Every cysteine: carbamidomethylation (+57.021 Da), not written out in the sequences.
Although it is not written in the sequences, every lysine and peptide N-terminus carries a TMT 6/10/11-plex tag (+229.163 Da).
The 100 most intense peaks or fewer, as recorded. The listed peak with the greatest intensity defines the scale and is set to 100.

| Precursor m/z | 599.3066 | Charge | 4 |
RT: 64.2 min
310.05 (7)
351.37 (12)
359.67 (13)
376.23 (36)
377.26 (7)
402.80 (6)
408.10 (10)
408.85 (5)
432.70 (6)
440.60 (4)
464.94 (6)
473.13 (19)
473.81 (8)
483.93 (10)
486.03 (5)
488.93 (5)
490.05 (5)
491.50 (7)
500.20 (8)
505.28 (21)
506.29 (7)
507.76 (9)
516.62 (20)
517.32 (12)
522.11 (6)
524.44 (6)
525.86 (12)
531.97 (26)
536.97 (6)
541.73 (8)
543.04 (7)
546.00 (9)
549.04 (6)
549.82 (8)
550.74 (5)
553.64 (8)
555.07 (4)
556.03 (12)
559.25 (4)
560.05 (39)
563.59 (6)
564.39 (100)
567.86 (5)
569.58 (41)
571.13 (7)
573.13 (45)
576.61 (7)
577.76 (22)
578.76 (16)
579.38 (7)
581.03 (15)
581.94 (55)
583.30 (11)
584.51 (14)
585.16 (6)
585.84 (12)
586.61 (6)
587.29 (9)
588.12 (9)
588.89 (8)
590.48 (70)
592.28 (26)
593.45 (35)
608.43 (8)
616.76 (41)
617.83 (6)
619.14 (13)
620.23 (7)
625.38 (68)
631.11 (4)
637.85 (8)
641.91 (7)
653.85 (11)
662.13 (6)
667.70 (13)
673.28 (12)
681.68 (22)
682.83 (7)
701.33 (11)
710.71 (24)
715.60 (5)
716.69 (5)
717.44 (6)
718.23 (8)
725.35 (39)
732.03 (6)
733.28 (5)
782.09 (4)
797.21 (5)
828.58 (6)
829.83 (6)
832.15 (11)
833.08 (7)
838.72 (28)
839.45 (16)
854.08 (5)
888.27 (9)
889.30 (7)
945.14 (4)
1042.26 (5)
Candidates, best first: {"CPTDELSLSNCAVVNEK": "99%"}
Calculated mass: 2393.1972 Da
Share of listed intensity explained: 29%
Taxon: Mus musculus
Neutral mass: 2393.197 Da
Peak labels: y4^2 = 359.67 | y1 = 376.23 | y1 13C = 377.26 | y2 = 505.28 | y2 13C = 506.29 | b8-18^2 = 564.39 | y8^2 = 581.94 | b9^2 = 616.76 | y9^2 = 625.38 | y4-17 = 701.33 | y11^2 = 725.35 | y12^2 = 782.09

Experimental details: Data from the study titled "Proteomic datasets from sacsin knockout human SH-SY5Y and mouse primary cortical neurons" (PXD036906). The sample was obtained from Mus musculus. Enzymatic digestion was performed using trypsin. The peptide ions were fragmented by CID. Expect fragment mass errors of up to 0.5 m/z.